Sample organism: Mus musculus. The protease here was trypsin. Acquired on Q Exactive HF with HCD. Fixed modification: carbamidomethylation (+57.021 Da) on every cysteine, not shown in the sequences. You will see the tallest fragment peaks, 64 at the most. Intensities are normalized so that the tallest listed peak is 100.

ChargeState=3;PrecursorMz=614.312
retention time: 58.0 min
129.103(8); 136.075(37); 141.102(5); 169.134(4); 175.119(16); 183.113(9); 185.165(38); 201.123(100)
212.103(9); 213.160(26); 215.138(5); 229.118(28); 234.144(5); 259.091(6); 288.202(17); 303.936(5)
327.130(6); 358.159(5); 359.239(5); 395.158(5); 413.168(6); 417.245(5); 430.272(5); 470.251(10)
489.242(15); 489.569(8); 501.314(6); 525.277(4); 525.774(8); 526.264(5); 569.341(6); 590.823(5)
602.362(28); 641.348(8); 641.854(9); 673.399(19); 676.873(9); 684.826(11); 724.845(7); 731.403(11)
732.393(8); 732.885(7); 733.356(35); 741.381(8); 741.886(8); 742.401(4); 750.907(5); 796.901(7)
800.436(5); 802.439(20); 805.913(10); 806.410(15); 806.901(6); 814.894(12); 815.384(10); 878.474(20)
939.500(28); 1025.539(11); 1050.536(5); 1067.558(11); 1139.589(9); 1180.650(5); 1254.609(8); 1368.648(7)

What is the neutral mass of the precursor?
It is 1839.914 Da, since (m/z − 1.00728) × 3 gives that value.

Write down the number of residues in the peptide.
It contains 15 residues.

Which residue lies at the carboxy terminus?
Arginine (R).

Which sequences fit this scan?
{"VLYPNDNFFEGKELR": "confident, 99%"}

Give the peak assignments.
imm. Y = 136.075, y1+ = 175.119, a2+ = 185.165, b2+ = 213.160, y2+ = 288.202, internal PND = 327.130, y3+ = 417.245, y12+++ = 489.242, y5+ = 602.362, y11++ = 684.826, y12-NH3++ = 724.845, y6+ = 731.403, y12++ = 733.356, y13++ = 814.894, y7+ = 878.474, y8+ = 1025.539, y9+ = 1139.589, y10+ = 1254.609, y11+ = 1368.648